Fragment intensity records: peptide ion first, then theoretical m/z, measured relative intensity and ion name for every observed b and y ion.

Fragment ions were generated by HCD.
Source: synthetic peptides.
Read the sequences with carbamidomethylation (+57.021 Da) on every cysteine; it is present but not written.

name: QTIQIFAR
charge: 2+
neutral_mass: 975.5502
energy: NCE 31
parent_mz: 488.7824
mz_values: [175.12,230.11,246.16,317.69,343.20,374.23,393.22,506.31,634.37,731.41,747.45,848.50]
intensity_values: [249,128,193,22,116,41,748,793,999,39,809,194]
annotation: ["y(1)","b(2)","y(2)","y(5)(2+)","b(3)","y(6)(2+)","y(3)","y(4)","y(5)","b(6)","y(6)","y(7)"]

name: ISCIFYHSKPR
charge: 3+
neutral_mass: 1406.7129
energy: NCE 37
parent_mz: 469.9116
mz_values: [175.12,201.12,272.17,312.68,361.15,394.21,400.27,467.75,487.30,524.29,568.78,604.31,624.36,647.82,787.42,934.49,1047.57,1136.56]
intensity_values: [179,108,405,394,362,186,174,264,862,140,43,71,956,128,846,999,290,20]
annotation: ["y(1)","b(2)","y(2)","y(5)(2+)","b(3)","y(6)(2+)","y(3)","y(7)(2+)","y(4)","y(8)(2+)","b(9)(2+)","y(9)(2+)","y(5)","y(10)(2+)","y(6)","y(7)","y(8)","b(9)"]

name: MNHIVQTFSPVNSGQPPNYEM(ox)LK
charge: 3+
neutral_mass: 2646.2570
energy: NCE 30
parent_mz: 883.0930
mz_values: [147.11,246.09,260.20,362.18,383.15,407.23,412.71,455.72,486.24,496.23,504.25,529.76,536.27,578.28,595.30,627.82,684.84,697.32,699.34,723.36,728.36,756.87,795.39,813.38,824.41,910.43,912.44,971.48,1007.49,1058.51,1135.55,1155.56,1192.57,1194.54,1254.63,1279.60,1368.67,1393.64,1492.71,1512.73,1640.78]
intensity_values: [43,4,27,5,274,54,9,129,22,263,999,28,56,64,221,10,8,11,44,148,25,10,31,47,89,171,18,77,788,179,11,8,39,8,64,25,21,34,8,18,42]
annotation: ["y(1)","b(2)","y(2)","b(6)(2+)","b(3)","y(3)","b(7)(2+)","y(7)(2+)","b(8)(2+)","b(4)","y(8)(2+)","b(9)(2+)","y(4)","b(10)(2+)","b(5)","b(11)(2+)","b(12)(2+)","y(12)(2+)","y(5)","b(6)","b(13)(2+)","b(14)(2+)","y(14)(2+)","y(6)","b(7)","y(7)","y(16)(2+)","b(8)","y(8)","b(9)","y(9)","b(10)","y(10)","b(21)(2+)","b(11)","y(11)","b(12)","y(12)","y(13)","b(14)","b(15)"]

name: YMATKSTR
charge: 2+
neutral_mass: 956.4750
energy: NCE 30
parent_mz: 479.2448
mz_values: [175.12,295.11,296.67,332.19,363.20,366.15,397.71,491.29,592.34,595.29,663.38,794.42]
intensity_values: [273,198,48,276,104,64,373,119,255,58,999,162]
annotation: ["y(1)","b(2)","y(5)(2+)","y(6)(2+)","y(3)","b(3)","y(7)(2+)","y(4)","y(5)","b(5)","y(6)","y(7)"]

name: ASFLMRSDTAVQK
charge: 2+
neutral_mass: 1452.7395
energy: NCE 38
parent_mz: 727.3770
mz_values: [147.11,159.08,275.17,306.14,374.24,419.23,546.32,550.27,706.37,908.43,1009.48,1035.53,1080.51,1148.61,1179.58,1307.64]
intensity_values: [439,116,206,161,73,110,43,42,124,592,458,74,999,39,471,136]
annotation: ["y(1)","b(2)","y(2)","b(3)","y(3)","b(4)","y(5)","b(5)","b(6)","b(8)","b(9)","y(9)","b(10)","y(10)","b(11)","b(12)"]

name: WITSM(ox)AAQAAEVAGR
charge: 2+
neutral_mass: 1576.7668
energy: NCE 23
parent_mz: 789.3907
mz_values: [175.12,232.14,300.17,303.18,401.21,401.22,402.25,488.25,531.29,545.77,589.29,602.33,635.29,639.81,673.36,696.35,706.32,777.36,801.42,872.46,905.42,943.50,976.46,1047.49,1090.53,1176.54,1177.56,1275.60,1278.61,1346.64]
intensity_values: [65,275,589,439,236,236,181,48,259,66,70,353,183,976,506,175,126,146,448,517,145,500,197,73,202,121,407,52,999,72]
annotation: ["y(1)","y(2)","b(2)","y(3)","y(8)(2+)","b(3)","y(4)","b(4)","y(5)","y(11)(2+)","y(12)(2+)","y(6)","b(5)","y(13)(2+)","y(7)","y(14)(2+)","b(6)","b(7)","y(8)","y(9)","b(8)","y(10)","b(9)","b(10)","y(11)","b(11)","y(12)","b(12)","y(13)","b(13)"]

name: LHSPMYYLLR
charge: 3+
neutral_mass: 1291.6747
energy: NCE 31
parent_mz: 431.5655
mz_values: [175.12,251.15,282.68,288.20,338.18,401.29,435.24,564.35,566.28,727.41,729.34]
intensity_values: [469,446,39,517,348,999,52,946,328,390,100]
annotation: ["y(1)","b(2)","y(4)(2+)","y(2)","b(3)","y(3)","b(4)","y(4)","b(5)","y(5)","b(6)"]

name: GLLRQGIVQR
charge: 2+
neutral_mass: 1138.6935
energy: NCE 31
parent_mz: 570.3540
mz_values: [171.11,175.12,303.18,402.25,428.76,440.30,541.84,568.36,572.35,625.38,700.41,738.46,837.53,965.59]
intensity_values: [204,999,150,231,70,280,46,47,429,46,637,485,601,714]
annotation: ["b(2)","y(1)","y(2)","y(3)","y(7)(2+)","b(4)","y(9)(2+)","b(5)","y(5)","b(6)","y(6)","b(7)","b(8)","b(9)"]

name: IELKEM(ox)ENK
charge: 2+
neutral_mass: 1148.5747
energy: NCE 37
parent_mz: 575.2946
mz_values: [147.11,243.13,261.16,356.22,390.20,397.69,445.22,454.23,484.31,518.75,537.23,613.36,666.28,760.39,794.37,889.43,907.46,1003.48,1036.50]
intensity_values: [244,999,314,55,86,135,24,200,19,51,164,79,388,25,320,55,290,17,106]
annotation: ["y(1)","b(2)","y(2)","b(3)","y(3)","y(6)(2+)","b(7)(2+)","y(7)(2+)","b(4)","y(8)(2+)","y(4)","b(5)","y(5)","b(6)","y(6)","b(7)","y(7)","b(8)","y(8)"]

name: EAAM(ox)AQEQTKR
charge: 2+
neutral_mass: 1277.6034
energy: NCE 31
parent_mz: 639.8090
mz_values: [175.12,201.09,272.12,404.26,419.16,504.25,532.32,539.77,575.29,661.36,789.42,860.46,1007.49]
intensity_values: [438,299,271,163,190,525,295,736,281,573,721,999,237]
annotation: ["y(1)","b(2)","b(3)","y(3)","b(4)","y(8)(2+)","y(4)","y(9)(2+)","y(10)(2+)","y(5)","y(6)","y(7)","y(8)"]

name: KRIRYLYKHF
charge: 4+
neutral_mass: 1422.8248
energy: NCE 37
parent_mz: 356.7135
mz_values: [166.09,277.70,285.20,303.15,359.23,398.29,415.77,431.24,497.30,561.35,594.30]
intensity_values: [664,233,46,999,222,107,60,144,333,127,55]
annotation: ["y(1)","b(4)(2+)","b(2)","y(2)","b(5)(2+)","b(3)","b(6)(2+)","y(3)","b(7)(2+)","b(8)(2+)","y(4)"]

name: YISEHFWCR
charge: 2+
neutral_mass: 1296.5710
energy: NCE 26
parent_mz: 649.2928
mz_values: [175.12,277.15,335.15,364.19,403.18,467.70,493.23,511.22,521.23,567.76,630.29,668.30,777.36,805.36,934.40,963.44,1021.43,1123.47,1134.51]
intensity_values: [59,273,93,81,218,49,26,935,236,266,122,374,92,400,143,43,999,26,37]
annotation: ["y(1)","b(2)","y(2)","b(3)","y(5)(2+)","y(6)(2+)","b(4)","y(7)(2+)","y(3)","y(8)(2+)","b(5)","y(4)","b(6)","y(5)","y(6)","b(7)","y(7)","b(8)","y(8)"]

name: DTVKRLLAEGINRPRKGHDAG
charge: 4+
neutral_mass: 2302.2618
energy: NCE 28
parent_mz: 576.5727
mz_values: [147.08,217.08,413.76,489.62,497.27,620.68,639.34,663.38,681.40,696.40,703.87,733.93,739.38,837.43]
intensity_values: [89,257,104,120,76,175,197,718,90,999,235,112,444,108]
annotation: ["y(2)","b(2)","b(7)(2+)","b(13)(3+)","y(9)(2+)","y(17)(3+)","y(12)(2+)","y(18)(3+)","b(18)(3+)","y(19)(3+)","y(13)(2+)","b(13)(2+)","y(14)(2+)","y(8)"]